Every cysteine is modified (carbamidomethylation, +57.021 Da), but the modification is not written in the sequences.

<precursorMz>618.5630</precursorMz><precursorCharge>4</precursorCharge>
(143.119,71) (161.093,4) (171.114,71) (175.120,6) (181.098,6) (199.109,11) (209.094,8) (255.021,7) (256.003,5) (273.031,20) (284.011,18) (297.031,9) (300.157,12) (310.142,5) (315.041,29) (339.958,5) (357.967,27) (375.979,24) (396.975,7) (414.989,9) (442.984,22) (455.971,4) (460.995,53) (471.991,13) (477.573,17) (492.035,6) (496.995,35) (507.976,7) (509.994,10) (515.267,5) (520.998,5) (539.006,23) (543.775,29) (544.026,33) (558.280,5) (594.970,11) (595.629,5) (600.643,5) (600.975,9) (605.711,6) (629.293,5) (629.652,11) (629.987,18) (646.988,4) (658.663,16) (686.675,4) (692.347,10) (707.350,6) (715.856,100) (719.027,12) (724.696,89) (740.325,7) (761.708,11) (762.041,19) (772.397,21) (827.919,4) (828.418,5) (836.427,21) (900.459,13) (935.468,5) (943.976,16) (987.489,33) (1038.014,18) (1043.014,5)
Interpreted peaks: y1 at 175.120; y12^2 at 715.856; y12^3 at 477.573; y13^2 at 772.397; y13^3 at 515.267; y14^2 at 836.427; y15^2 at 900.459; y15^3 at 600.643; y16^2 at 943.976; y16^3 at 629.652; y17^2 at 987.489; y17^3 at 658.663; y18^2 at 1038.014; y18^3 at 692.347; y19^3 at 724.696; y19^4 at 543.775; b2 at 171.114; b3 at 300.157; y12-NH3^2 at 707.350; y14-NH3^2 at 827.919; y16-NH3^2 at 935.468; a2 at 143.119; internal PT-H2O at 181.098; internal PT at 199.109; internal PTSSQQ at 629.293; y19^4 13C at 544.026; y15^3 13C at 600.975; y16^3 13C at 629.987; y14-NH3^2 13C at 828.418
Candidate: AVEPTSSQQIPNRETSEANKER [0.90]
Molecular formula: C100H167N33O40
Theoretical neutral mass: 2470.2048 Da
Precursor mass error: +7.3 ppm
Cleavages seen: 10 of 21
Organism: Homo sapiens
Precursor neutral mass: 2470.223 Da

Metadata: The sample originates from Homo sapiens. For these spectra the fragmentation method was HCD.